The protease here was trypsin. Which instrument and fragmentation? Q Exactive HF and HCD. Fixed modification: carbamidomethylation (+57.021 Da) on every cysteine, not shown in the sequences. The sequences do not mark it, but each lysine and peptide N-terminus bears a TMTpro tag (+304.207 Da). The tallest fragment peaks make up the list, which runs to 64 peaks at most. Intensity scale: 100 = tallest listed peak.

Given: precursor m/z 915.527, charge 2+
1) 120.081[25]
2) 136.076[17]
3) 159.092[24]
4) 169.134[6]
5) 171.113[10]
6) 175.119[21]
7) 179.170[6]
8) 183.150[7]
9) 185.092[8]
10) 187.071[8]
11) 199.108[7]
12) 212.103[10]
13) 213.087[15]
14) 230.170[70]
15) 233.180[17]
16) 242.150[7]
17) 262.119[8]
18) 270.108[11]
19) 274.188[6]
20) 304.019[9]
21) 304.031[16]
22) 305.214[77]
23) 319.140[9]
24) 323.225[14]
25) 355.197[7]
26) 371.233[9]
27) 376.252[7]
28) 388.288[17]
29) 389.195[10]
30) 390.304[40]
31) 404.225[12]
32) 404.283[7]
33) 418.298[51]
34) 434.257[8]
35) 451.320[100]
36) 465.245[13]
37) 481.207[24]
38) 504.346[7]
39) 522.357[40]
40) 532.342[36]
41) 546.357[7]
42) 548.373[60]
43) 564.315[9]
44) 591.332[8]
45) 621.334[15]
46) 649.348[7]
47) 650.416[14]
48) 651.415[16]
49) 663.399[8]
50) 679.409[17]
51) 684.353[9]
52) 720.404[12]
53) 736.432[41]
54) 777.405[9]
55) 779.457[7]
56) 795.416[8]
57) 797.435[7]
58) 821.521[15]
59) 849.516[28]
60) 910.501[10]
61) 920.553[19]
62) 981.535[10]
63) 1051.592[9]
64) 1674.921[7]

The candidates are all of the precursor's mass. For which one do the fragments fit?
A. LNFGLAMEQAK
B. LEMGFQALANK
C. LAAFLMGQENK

A = LNFGLAMEQAK. Matches (b and y ions) = 13 for A, 2 for B and 2 for C.

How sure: 0.99
Peaks accounted for: 451.320 is y1, 305.214 is intact tag, 418.298 is b1, 736.432 is b4, 390.304 is a1, 522.357 is y2, 532.342 is b2, 849.516 is b5, 120.081 is imm. F, 920.553 is b6, 679.409 is b3, 651.415 is a3, 821.521 is a5, 650.416 is y3, 171.113 is GL internal, 981.535 is y6, 910.501 is y5, 1051.592 is b7, 319.140 is NFG internal, 262.119 is NF internal, 504.346 is a2, 242.150 is GLA internal, 779.457 is y4